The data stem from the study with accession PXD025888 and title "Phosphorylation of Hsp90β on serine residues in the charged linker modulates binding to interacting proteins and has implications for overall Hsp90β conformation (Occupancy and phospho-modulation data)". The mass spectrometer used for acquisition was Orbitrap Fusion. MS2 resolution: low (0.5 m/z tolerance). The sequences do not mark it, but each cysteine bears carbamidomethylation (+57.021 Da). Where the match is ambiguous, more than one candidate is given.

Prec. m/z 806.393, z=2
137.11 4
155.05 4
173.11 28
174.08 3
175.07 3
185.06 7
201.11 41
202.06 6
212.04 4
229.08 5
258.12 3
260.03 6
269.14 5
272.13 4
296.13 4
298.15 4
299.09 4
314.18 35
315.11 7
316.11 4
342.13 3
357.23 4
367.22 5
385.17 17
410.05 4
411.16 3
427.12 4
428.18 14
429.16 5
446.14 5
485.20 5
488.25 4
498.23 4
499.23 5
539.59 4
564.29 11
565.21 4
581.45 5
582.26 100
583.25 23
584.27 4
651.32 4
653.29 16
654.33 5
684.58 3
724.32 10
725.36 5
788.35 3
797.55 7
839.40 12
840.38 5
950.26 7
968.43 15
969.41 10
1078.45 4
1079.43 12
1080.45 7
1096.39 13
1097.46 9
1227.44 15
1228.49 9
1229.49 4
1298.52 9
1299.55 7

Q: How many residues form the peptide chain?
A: Residue count: 16.

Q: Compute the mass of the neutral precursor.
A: Result 1610.771 Da; calc: (m/z − 1.00728) × 2.

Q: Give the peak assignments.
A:
155.05 → y1
428.18 → y4
485.20 → y5
582.26 → y6
653.29 → y7
724.32 → y8
839.40 → y9
968.43 → y10
1096.39 → y11
1227.44 → y12
1298.52 → y13
201.11 → b2
314.18 → b3
385.17 → b4
137.11 → y1-H2O
564.29 → y6-H2O
1078.45 → y11-H2O
1079.43 → y11-NH3
296.13 → b3-H2O
367.22 → b4-H2O
498.23 → b5-H2O
499.23 → b5-NH3
173.11 → a2
357.23 → a4
488.25 → a5
797.55 → prec-H2O^2
429.16 → y4 13C
583.25 → y6 13C
654.33 → y7 13C
725.36 → y8 13C
840.38 → y9 13C
969.41 → y10 13C
1080.45 → y11-NH3 13C
1097.46 → y11 13C
1228.49 → y12 13C
1299.55 → y13 13C

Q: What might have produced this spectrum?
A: SLLAMQEDAAPGGSEK(+8.01)
Probability correct: 99%